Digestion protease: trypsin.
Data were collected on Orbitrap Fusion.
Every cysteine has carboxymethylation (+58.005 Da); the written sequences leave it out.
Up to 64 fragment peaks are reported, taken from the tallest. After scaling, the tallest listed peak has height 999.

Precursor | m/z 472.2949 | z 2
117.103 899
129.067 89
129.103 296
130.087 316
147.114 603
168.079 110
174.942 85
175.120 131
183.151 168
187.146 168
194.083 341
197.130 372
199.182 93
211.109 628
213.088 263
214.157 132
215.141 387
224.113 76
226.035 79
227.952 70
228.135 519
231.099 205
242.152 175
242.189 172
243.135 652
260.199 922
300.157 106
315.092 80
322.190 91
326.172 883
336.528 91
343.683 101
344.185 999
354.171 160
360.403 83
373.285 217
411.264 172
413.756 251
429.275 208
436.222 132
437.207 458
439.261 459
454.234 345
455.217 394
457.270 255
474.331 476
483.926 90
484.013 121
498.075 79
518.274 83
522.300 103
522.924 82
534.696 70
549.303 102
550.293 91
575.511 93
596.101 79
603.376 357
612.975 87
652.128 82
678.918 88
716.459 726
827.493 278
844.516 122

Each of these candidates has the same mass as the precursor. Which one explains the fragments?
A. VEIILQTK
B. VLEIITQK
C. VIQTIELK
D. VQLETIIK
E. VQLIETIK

It is D, VQLETIIK. Ion matches (b and y): 2 for A, 2 for B, 4 for C, 8 for D and 6 for E.

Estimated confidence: very high
Assigned peaks: 129.103 [y1-H2O], 130.087 [y1-NH3], 147.114 [y1], 211.109 [b2-NH3], 228.135 [b2], 242.189 [y2-H2O], 260.199 [y2], 326.172 [int LET-H2O], 344.185 [int LET], 373.285 [y3], 413.756 [y7-H2O++], 457.270 [int LETI], 474.331 [y4], 603.376 [y5], 716.459 [y6], 827.493 [y7-NH3], 844.516 [y7]